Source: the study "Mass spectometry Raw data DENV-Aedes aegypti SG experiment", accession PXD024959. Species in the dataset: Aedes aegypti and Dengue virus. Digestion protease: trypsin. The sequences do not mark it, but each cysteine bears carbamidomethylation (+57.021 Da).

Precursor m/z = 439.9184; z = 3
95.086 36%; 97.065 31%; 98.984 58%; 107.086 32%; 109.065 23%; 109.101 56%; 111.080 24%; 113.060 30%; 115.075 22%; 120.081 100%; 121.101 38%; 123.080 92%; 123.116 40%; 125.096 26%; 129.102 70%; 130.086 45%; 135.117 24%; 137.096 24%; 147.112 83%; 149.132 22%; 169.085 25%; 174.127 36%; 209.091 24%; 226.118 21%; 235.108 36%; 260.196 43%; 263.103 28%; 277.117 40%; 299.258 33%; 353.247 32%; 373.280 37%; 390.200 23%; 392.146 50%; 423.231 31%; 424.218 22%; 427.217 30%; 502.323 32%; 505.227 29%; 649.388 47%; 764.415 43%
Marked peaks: 120.081 = immonium F | 129.102 = y1-H2O | 130.086 = y1-NH3 | 147.112 = y1 | 226.118 = b2-NH3 | 260.196 = y2 | 373.280 = y3 | 390.200 = int(FEL) | 392.146 = int(DFE) | 423.231 = b4-H2O | 424.218 = b4-NH3 | 427.217 = int(PTLD) | 502.323 = y4 | 505.227 = int(LDFE) | 649.388 = y5 | 764.415 = y6
Assignment: NKPTLDFELIK 0.99
Elemental formula: C61H100N14O18; Precursor mass error: -0.5 ppm; Cleavages seen: 6 of 10; Neutral mass: 1316.733 Da; Stretches of unproven order: N1-L5